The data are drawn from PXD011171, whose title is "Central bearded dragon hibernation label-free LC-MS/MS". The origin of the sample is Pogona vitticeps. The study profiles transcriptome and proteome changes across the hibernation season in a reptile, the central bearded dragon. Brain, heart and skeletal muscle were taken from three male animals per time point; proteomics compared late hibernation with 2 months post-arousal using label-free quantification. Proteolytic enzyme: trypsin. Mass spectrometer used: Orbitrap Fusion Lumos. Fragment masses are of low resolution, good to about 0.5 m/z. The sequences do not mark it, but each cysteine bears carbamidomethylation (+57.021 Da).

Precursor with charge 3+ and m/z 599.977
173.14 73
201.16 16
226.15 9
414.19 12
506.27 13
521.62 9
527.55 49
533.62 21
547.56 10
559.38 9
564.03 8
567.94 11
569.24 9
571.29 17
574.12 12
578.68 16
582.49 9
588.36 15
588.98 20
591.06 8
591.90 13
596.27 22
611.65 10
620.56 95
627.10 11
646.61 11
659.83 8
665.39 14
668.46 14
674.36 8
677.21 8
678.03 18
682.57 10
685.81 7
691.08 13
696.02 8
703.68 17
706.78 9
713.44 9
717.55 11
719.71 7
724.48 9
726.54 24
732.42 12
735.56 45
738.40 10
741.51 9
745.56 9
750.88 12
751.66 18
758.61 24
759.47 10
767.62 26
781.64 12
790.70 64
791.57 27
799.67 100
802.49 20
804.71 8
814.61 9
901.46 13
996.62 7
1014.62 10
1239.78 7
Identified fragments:
- a2+, 173.14
- b2+, 201.16
- y11+++ or y4-NH3+, 414.19
- y14-H2O+++ or b14+++, 527.55
- y14+++, 533.62
- b5+, 559.38
- y11++, 620.56
- y6+, 665.39
- y12++, 678.03
- b13-H2O++, 732.42
- y13++, 735.56
- b13++, 741.51
- b14++ or y14-H2O++, 790.70
- y14++, 799.67
- y7+, 802.49
- y8+, 901.46
- b9+, 996.62
- y9+, 1014.62
- y11+, 1239.78
Likeliest peptide: SLQDDPKLVHSM(ox)NVAK
Probability: 0.50
Lower-ranked matches: SIQDDPKLVHSM(ox)NVAK (0.50)
Leucine and isoleucine cannot be told apart here.
Observed mass: 1796.909 Da